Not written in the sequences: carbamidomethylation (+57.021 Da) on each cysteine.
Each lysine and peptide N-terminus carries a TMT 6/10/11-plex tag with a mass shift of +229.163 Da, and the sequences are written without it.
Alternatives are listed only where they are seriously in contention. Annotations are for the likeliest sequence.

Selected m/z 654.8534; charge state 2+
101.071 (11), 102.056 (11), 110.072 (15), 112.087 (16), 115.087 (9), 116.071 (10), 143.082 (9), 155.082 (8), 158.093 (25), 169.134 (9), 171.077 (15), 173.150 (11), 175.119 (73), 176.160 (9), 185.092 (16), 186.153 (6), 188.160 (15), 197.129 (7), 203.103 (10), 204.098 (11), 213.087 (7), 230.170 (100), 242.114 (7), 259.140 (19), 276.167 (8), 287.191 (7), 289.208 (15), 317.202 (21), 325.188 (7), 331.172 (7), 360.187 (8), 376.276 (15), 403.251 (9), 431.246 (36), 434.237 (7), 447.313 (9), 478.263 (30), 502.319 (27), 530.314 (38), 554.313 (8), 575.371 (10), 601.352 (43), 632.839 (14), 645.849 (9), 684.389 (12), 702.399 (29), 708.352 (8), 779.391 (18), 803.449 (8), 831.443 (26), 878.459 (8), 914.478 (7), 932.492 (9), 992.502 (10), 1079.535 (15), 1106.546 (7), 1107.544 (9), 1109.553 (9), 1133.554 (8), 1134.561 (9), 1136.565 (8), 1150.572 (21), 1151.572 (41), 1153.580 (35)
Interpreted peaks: 230.170: cleaved tag, 175.119: y1, 601.352: b4, 530.314: b3, 431.246: b2, 478.263: y4, 702.399: b5, 502.319: a3, 831.443: b6, 158.093: y1-NH3, 317.202: b1, 259.140: y2-NH3, 779.391: y7, 112.087: imm(R-NH3), 185.092: int TT-H2O, 289.208: a1, 684.389: b5-H2O, 102.056: imm(E), 203.103: int TT, 992.502: y9, 645.849: precursor-H2O++, 403.251: a2, 932.492: b7, 803.449: a6, 708.352: y6, 276.167: y2, 878.459: y8, 360.187: y3-NH3, 914.478: b7-H2O
Top candidate: SNVATETTTR
Estimated confidence: 99%
Molecular formula: C50[13C]4H94N15[15N]O21
Theoretical neutral mass: 1307.6884 Da
Precursor mass error: +2.9 ppm
Explained intensity: 62%
Bonds covered: 9 of 9
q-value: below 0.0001
Protein match: Smoothelin (Smtn, Q921U8)
Protein positions: 641-650
Taxon: Mus musculus
Order not fixed by the main ion series: none

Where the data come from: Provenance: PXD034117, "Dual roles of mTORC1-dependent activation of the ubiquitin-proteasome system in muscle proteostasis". Sample origin: Mus musculus. Sample conditions: material: skeletal muscle. Peptides were generated by digestion with trypsin. Tandem mass spectra were obtained on Q Exactive HF.